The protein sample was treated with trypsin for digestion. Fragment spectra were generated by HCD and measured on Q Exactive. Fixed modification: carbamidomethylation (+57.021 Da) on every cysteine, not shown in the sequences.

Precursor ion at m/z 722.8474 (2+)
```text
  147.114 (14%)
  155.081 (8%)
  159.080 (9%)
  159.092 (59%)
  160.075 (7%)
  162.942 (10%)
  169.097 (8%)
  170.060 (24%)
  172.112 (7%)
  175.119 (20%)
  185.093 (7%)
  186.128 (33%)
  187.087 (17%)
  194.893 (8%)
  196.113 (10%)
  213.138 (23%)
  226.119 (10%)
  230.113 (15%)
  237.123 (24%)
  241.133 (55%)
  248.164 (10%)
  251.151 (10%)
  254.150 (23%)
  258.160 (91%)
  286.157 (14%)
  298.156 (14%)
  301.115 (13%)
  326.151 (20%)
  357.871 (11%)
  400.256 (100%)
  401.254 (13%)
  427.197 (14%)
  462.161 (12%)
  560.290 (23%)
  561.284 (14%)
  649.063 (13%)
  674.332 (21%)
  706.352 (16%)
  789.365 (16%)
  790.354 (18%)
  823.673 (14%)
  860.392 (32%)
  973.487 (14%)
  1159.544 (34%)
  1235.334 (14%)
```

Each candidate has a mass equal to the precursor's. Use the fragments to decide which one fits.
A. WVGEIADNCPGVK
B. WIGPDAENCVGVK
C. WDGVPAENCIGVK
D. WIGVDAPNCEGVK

A, that is, WVGEIADNCPGVK.

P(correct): 0.99
Annotation:
400.256,y4
258.160,a2
159.092,Imm-W
1159.544,y11
860.392,y8
254.150,int(PGV)
560.290,y5
674.332,y6
789.365,y7
147.114,y1
973.487,y9
286.157,b2
301.115,int(ADN)
155.081,int(PG)